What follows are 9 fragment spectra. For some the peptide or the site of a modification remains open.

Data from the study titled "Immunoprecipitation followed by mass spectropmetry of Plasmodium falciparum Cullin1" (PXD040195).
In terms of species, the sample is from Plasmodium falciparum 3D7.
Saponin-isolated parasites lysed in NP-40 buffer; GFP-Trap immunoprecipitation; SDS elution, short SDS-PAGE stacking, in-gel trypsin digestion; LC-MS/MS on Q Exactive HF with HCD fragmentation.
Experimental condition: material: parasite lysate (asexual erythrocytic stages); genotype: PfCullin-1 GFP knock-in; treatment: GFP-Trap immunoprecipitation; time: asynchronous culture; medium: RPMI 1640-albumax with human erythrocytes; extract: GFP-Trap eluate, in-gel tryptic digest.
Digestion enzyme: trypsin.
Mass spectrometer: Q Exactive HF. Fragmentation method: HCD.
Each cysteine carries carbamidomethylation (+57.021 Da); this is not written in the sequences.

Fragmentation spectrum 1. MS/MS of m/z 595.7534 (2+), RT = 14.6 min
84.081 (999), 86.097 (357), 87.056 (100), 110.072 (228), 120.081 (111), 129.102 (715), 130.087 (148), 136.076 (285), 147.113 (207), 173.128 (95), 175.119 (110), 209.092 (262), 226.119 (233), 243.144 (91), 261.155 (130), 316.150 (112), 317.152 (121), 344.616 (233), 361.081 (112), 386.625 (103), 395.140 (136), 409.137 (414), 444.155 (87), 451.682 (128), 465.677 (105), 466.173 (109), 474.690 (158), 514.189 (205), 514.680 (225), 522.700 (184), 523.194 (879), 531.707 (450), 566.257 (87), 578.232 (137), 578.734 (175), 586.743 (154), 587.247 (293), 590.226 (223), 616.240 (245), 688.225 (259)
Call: NKYEDEINK and a calcium ion in place of two protons (+37.947 Da), position not fixed by the fragments, fairly high
Peak identities:
  147.11 y1 +K
  261.16 y2 +N
  243.14 b2 +NK
  688.23 b5 +YE[Cation:Ca]D
  344.62 b5²⁺
  409.14 b6²⁺ +E
  465.68 b7²⁺ +I
  522.70 b8²⁺ +N
  129.10 y1-H2O
  130.09 y1-NH3
  466.17 y7-NH3²⁺
  226.12 b2-NH3
  514.19 b8-NH3²⁺
  87.06 a1
  586.74 prec-H2O²⁺
  84.08 immonium K-NH3
  86.10 immonium L/I
  136.08 immonium Y

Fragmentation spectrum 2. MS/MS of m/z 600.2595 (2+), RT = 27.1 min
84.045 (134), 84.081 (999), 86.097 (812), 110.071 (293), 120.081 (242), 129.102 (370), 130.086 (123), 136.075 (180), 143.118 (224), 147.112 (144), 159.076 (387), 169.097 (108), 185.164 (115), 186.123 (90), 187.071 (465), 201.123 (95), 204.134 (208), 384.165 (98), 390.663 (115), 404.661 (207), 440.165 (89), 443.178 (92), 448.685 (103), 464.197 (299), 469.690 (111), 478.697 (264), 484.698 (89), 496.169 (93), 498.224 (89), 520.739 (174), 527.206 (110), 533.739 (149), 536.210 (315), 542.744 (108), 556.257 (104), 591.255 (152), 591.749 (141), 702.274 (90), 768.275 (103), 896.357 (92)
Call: DAVEDLESVGK, carrying a calcium ion in place of two protons (+37.947 Da) at an undetermined site, low
Peak identities:
  147.11 y1 +K
  204.13 y2 +G
  542.74 y10²⁺
  187.07 b2 +DA
  129.10 y1-H2O
  130.09 y1-NH3
  186.12 y2-H2O
  896.36 y8-H2O
  448.69 y8-H2O²⁺
  498.22 y9-H2O²⁺
  533.74 y10-H2O²⁺
  159.08 a2
  591.26 prec-H2O²⁺
  591.75 prec-NH3²⁺
  84.05 immonium E-H2O
  84.08 immonium K-NH3
  86.10 immonium L/I

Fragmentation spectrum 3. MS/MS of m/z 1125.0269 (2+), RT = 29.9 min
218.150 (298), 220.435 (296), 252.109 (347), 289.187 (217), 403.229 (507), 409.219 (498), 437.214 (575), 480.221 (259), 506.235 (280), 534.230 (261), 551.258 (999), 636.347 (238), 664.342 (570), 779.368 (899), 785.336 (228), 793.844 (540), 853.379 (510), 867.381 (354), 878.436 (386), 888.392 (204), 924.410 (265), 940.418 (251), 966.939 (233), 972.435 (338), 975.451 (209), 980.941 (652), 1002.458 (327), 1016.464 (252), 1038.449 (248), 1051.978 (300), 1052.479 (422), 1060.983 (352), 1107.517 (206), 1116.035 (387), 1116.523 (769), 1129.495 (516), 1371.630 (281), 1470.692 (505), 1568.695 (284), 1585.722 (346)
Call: LGEHNIDVLEGNEQFINAAK with a calcium ion in place of two protons (+37.947 Da) (unlocalised), fairly high
Peak identities:
  218.15 y2 +AK
  289.19 y3 +A
  403.23 y4 +N
  1129.50 y10
  1371.63 y12 +LE
  1470.69 y13 +V
  1585.72 y14 +D
  975.45 y17²⁺ +HNI
  437.21 b4
  551.26 b5 +N
  664.34 b6 +I
  779.37 b7 +D
  878.44 b8 +V
  793.84 b14²⁺
  867.38 b15²⁺ +F
  980.94 b17²⁺ +IN
  1016.46 b18²⁺ +A
  1051.98 b19²⁺ +A
  940.42 y8-H2O
  966.94 y17-NH3²⁺
  534.23 b5-NH3
  785.34 b14-NH3²⁺
  972.44 b17-NH3²⁺
  409.22 a4
  636.35 a6
  1116.04 prec-H2O²⁺
  1116.52 prec-NH3²⁺
  252.11 int. HN
  480.22 int. HNID
  1052.48 b19²⁺ M+1

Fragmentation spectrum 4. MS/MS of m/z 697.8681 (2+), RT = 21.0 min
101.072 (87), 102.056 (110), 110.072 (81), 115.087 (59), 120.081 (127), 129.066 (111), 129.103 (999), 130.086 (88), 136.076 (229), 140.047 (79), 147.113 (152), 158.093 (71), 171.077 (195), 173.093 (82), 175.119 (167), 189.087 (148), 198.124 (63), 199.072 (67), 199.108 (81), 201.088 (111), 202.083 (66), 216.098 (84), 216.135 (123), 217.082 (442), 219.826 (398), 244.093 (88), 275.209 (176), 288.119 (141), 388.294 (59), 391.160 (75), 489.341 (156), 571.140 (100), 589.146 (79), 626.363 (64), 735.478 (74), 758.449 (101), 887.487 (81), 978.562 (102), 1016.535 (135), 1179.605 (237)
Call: SKYEELQITAGR, fairly high
Elemental formula: C60H99N17O21 | Calculated mass: 1393.7201 Da | Mass error: +1.1 ppm | Residues the ladder does not order: S1-K2, L6-G11
Peak identities:
  175.12 y1 +R
  758.45 y7
  887.49 y8 +E
  1016.54 y9 +E
  1179.61 y10 +Y
  216.14 b2 +SK
  158.09 y1-NH3
  198.12 b2-H2O
  199.11 b2-NH3
  101.07 immonium Q
  102.06 immonium E
  136.08 immonium Y
Looks chimeric with: TNAENEFVTIKK/2 at m/z 697.37, with y1 147.11, b2 216.10, y2 275.21, y3 388.29, y4 489.34, y6 735.48, y8 978.56

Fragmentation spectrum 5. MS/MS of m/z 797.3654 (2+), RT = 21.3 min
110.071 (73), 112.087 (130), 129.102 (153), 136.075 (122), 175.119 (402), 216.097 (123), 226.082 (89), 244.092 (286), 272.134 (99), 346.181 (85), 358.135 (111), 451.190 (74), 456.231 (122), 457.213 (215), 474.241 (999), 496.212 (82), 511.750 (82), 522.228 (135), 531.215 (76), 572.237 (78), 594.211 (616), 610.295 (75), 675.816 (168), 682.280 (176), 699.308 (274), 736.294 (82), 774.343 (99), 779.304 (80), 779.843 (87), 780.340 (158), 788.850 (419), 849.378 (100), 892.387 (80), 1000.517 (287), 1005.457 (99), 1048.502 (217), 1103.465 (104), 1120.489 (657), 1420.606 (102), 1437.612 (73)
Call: none found

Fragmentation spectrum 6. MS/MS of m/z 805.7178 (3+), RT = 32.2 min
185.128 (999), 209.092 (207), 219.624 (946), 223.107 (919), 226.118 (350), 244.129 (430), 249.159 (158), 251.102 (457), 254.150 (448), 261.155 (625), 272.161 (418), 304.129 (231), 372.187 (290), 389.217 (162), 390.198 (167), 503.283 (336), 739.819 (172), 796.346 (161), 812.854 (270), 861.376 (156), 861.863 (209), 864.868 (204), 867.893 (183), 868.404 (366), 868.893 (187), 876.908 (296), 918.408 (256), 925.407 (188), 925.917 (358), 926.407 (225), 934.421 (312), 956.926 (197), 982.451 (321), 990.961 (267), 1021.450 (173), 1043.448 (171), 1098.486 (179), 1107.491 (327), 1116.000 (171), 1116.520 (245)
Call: LASYLDKVQALEEANNDLENK plus a calcium ion in place of two protons (+37.947 Da), site not determined, low
Peak identities:
  261.16 y2 +NK
  390.20 y3 +E
  503.28 y4 +L
  812.85 y14²⁺
  876.91 y15²⁺ +K
  934.42 y16²⁺ +D
  990.96 y17²⁺ +L
  1116.00 y19²⁺ +SY
  185.13 b2 +LA
  272.16 b3 +S
  956.93 b17²⁺
  244.13 y2-NH3
  372.19 y3-H2O
  867.89 y15-H2O²⁺
  925.41 y16-H2O²⁺
  982.45 y17-NH3²⁺
  1107.49 y19-NH3²⁺
  254.15 b3-H2O
  223.11 int. SY-CO
  251.10 int. SY

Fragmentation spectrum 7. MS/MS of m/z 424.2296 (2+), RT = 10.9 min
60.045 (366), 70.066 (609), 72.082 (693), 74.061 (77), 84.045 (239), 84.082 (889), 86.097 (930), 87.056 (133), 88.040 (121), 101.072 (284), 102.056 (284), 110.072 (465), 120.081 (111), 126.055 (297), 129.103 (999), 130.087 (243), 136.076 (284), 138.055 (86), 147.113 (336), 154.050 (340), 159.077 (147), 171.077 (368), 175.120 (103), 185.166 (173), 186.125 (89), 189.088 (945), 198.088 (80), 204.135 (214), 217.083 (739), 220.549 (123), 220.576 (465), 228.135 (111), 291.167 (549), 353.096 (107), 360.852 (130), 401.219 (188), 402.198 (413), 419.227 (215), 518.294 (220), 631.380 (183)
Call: SELVQSGK, high
Elemental formula: C35H62N10O14 | Calculated mass: 846.4447 Da | Mass error: -0.1 ppm | Residues the ladder does not order: S1-E2
Peak identities:
  147.11 y1 +K
  204.14 y2 +G
  291.17 y3 +S
  419.23 y4 +Q
  518.29 y5 +V
  631.38 y6 +L
  217.08 b2 +SE
  129.10 y1-H2O
  130.09 y1-NH3
  186.13 y2-H2O
  401.22 y4-H2O
  402.20 y4-NH3
  60.05 a1
  189.09 a2
  228.14 int. VQ
  72.08 immonium V
  84.05 immonium E-H2O
  84.08 immonium K-NH3
  86.10 immonium L/I
  101.07 immonium Q
  102.06 immonium E

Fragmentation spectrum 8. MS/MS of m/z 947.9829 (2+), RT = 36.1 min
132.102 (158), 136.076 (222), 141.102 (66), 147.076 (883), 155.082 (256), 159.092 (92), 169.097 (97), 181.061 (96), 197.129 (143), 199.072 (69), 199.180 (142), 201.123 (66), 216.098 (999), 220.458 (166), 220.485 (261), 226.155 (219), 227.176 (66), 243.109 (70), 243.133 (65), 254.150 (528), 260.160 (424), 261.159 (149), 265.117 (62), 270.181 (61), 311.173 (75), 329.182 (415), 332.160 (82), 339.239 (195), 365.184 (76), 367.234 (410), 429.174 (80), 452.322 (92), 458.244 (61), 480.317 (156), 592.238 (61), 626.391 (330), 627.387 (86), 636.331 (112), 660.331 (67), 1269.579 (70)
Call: SQIFTTYADNQPGVLIQ, fairly high
Elemental formula: C85H131N21O28 | Calculated mass: 1893.9472 Da | Mass error: +2.1 ppm | Residues the ladder does not order: S1-Q2, F4-Q11, P12-L15
Peak identities:
  147.08 y1 +Q
  260.16 y2 +I
  626.39 y6
  216.10 b2 +SQ
  329.18 b3 +I
  1269.58 b11
  243.13 y2-NH3
  199.07 b2-NH3
  311.17 b3-H2O
  458.24 b4-H2O
  660.33 b6-H2O
  155.08 int. PG
  199.18 int. LI-CO
  227.18 int. LI
  243.11 int. NQ
  254.15 int. PGV
  261.16 int. IF
  265.12 int. TY
  270.18 int. GVL
  367.23 int. PGVL
  429.17 int. ADNQ
  480.32 int. PGVLI
  136.08 immonium Y

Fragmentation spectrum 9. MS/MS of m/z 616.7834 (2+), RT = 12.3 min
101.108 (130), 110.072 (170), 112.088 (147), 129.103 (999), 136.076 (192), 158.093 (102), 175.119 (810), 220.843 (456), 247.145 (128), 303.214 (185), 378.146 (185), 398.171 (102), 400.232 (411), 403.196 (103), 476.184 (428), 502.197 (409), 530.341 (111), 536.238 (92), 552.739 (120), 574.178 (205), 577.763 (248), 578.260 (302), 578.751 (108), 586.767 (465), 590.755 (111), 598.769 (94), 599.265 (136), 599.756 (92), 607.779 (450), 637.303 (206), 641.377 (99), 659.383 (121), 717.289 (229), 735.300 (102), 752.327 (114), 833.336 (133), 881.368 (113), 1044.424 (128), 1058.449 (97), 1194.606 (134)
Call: KYEDEINKR with a calcium ion in place of two protons (+37.947 Da) (unlocalised), fairly high
Peak identities:
  175.12 y1 +R
  303.21 y2 +K
  530.34 y4 +IN
  659.38 y5 +E
  552.74 y8²⁺ +YED[Cation:Ca]
  574.18 b4
  1058.45 b8
  158.09 y1-NH3
  400.23 y3-NH3
  641.38 y5-H2O
  398.17 y6-NH3²⁺
  403.20 b3-H2O
  101.11 a1
  607.78 prec-H2O²⁺
  112.09 immonium R-NH3
  136.08 immonium Y